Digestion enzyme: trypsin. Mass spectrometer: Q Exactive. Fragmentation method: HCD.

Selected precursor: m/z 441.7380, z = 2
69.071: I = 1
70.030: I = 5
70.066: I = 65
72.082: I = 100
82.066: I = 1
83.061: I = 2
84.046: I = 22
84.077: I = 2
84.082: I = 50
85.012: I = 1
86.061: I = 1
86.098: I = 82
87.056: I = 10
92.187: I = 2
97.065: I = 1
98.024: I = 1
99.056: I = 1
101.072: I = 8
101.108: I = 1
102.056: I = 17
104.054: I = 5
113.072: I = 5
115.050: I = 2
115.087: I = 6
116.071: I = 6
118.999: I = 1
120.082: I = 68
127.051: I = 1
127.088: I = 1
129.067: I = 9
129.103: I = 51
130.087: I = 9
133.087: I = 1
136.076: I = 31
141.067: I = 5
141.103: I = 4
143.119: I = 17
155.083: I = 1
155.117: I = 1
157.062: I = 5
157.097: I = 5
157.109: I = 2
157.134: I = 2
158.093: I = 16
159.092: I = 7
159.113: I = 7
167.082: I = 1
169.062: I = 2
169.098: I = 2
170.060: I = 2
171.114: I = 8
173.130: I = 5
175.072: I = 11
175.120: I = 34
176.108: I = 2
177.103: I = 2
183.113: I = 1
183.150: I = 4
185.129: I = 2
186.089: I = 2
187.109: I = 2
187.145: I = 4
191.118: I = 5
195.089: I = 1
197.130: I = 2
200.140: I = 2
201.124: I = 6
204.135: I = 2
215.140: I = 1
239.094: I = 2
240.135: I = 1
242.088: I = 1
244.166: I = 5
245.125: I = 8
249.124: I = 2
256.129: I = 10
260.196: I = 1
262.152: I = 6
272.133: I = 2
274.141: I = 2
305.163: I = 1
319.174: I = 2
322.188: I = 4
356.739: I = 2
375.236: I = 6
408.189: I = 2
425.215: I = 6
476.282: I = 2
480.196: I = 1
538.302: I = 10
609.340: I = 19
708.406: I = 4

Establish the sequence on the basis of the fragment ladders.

The precursor has m/z 441.7380 and charge 2+, which gives a neutral mass of 881.461 Da.

The y-ion series, read from the C-terminus, with a start of 19.018 (water plus a proton):
y1 175.120: +156.102 = R
y2 262.152: +87.032 = S
y3 425.215: +163.063 = Y
y4 538.302: +113.087 = L/I
y5 609.340: +71.038 = A
y6 708.406: +99.066 = V
Delta mass, final y ion to intact peptide (MH+): 174.06 = a gap, perhaps A + C, or S + S

b-ion series, N-terminus onward, starting at 1.007 (a proton):
b2 175.072: +174.065 = a gap, perhaps A + C, or S + S
b3 274.141: +99.069 = V

So far the sequence reads <gap 174.065>VALYSR, with masses in place of the unread parts. Each L may be isoleucine.

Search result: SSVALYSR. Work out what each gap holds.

The gap of 174.065 is SS, calculated 174.064.
Its calculated mass is 881.461 Da, and the precursor gives 881.461.

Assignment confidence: firm
Fragment assignments: y1+ +R 175.120, y2+ +S 262.152, y3+ +Y 425.215, y4+ +L 538.302, y5+ +A 609.340, y6+ +V 708.406, b2+ +SS 175.072, b3+ +V 274.141, y1-H2O+ 157.109, y1-NH3+ 158.093, y2-NH3+ 245.125, y3-NH3+ 408.189, b2-H2O+ 157.062, b3-H2O+ 256.129, internal VA-CO 143.119, internal AL-CO 157.134, internal SV-CO 159.113, internal SV-H2O 169.098, internal VA 171.114, internal AL 185.129, internal SV 187.109, imm(V) 72.082, imm(L/I) 86.098, imm(Y) 136.076